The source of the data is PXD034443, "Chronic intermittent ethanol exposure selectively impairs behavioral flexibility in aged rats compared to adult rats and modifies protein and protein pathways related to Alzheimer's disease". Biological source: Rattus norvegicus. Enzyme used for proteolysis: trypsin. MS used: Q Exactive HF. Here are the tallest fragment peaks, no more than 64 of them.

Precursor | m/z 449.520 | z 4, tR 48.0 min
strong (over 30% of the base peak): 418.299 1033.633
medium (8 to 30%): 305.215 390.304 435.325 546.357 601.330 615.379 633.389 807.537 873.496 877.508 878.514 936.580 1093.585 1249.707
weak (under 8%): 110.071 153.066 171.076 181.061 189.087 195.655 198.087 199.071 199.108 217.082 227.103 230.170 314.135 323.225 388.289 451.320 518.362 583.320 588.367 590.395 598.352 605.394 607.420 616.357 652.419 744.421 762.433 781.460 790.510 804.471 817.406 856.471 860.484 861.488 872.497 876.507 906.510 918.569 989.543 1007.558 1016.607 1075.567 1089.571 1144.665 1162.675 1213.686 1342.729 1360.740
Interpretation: [TMTpro]-LQSEPESIRK[TMTpro] (prob. 0.99)
PTMs: a TMTpro tag on the N-terminus and a TMTpro tag on K10 | Molecular formula: C66[13C]14H137N17[15N]4O24 | Backbone bonds with an ion: 9 of 9 | Protein: Clathrin light chain A (Clta, P08081) | Position in protein: 103-112 | Measured neutral mass: 1794.051 Da
Interpreted peaks: 189.09 [internal SE-CO], 199.07 [internal SE-H2O], 199.11 [internal EP-CO], 217.08 [internal SE], 227.10 [internal EP], 305.22 [tag ion], 314.14 [internal SEP], 390.30 [a1], 418.30 [b1], 451.32 [y1], 518.36 [a2], 546.36 [b2], 583.32 [internal PESIR], 590.40 [y2-NH3], 605.39 [a3], 607.42 [y2], 615.38 [b3-H2O], 616.36 [b3-NH3], 633.39 [b3], 744.42 [b4-H2O], 762.43 [b4], 790.51 [y4-NH3], 807.54 [y4], 918.57 [y5-H2O], 936.58 [y5], 1016.61 [y6-NH3], 1033.63 [y6], 1075.57 [b7], 1144.67 [y7-H2O], 1162.68 [y7], 1249.71 [y8], 1360.74 [y9-NH3]